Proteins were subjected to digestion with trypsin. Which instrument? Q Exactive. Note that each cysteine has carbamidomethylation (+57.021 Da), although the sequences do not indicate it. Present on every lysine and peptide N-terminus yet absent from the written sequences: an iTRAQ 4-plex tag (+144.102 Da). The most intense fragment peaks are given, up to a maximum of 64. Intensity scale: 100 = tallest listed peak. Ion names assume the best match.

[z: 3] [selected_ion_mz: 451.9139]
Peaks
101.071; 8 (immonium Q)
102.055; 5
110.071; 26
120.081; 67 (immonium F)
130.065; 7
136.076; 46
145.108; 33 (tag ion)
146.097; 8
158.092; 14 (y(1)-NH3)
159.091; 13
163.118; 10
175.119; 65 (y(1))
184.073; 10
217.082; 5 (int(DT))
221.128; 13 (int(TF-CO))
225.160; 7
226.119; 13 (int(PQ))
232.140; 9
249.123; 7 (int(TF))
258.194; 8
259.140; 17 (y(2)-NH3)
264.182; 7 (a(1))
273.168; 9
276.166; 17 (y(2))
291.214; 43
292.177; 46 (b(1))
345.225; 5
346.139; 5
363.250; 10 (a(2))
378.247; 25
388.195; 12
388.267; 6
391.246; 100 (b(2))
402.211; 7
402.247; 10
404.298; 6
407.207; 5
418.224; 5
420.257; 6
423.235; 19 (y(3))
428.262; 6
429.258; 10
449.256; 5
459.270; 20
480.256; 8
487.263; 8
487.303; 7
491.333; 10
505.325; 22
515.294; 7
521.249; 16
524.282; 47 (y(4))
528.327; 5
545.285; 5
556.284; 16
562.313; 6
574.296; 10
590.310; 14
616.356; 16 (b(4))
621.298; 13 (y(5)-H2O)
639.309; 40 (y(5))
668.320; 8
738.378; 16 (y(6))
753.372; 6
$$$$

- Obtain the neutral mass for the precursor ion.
  1352.720 Da; that is (m/z − 1.00728) times 3.

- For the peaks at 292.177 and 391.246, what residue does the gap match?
  The step is 99.069; valine (V) has residue mass 99.068 and matches it.

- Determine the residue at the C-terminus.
  The residue is arginine (R).

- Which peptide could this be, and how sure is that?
  FVPQVDTFTR (prob. 99%)

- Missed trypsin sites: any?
  There are none.

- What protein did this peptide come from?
  Tektin-2 (Tekt2, Q922G7), residues 404 to 413.